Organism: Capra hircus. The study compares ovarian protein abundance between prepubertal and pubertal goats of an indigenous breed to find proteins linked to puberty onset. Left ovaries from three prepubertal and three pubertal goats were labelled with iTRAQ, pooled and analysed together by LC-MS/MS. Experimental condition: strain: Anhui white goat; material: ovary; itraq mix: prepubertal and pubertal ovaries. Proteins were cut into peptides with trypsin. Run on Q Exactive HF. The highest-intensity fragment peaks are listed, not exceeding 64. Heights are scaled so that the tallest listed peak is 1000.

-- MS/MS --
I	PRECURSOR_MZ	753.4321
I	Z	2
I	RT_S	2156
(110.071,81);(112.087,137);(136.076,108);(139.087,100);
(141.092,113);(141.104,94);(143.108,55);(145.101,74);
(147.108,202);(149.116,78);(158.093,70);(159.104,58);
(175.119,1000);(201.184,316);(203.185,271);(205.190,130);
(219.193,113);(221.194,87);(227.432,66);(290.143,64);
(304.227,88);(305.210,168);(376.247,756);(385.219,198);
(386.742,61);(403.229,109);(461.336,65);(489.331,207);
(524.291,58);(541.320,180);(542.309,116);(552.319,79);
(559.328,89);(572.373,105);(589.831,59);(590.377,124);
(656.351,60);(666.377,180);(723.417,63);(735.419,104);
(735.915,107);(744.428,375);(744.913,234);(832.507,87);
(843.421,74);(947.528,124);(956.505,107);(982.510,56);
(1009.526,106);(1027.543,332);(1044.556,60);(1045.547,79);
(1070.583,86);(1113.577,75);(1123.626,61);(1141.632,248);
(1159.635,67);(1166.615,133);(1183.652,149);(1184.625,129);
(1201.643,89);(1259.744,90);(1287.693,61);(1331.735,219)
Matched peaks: {"112.087": "immonium R-17", "158.093": "y1-17", "175.119": "y1", "290.143": "y2", "305.210": "cleaved tag", "376.247": "b1", "385.219": "y3-18", "403.229": "y3", "461.336": "a2", "489.331": "b2", "541.320": "y4-18", "542.309": "y4-17", "552.319": "b7(2+)", "559.328": "y4", "572.373": "b3-18", "590.377": "b3", "656.351": "y5-18", "666.377": "b9(2+)", "744.428": "parent-18(2+)", "744.913": "parent-17(2+)", "832.507": "b5", "947.528": "b6", "1113.577": "y9-17", "1331.735": "b9"}
Sequence: (itraq8)-AITLEDRLDR 0.99
Formula: C57[13C]7H112N19[15N]O21 | Monoisotopic mass: 1504.8516 Da | Matched intensity: 52% | Observed mass: 1504.850 Da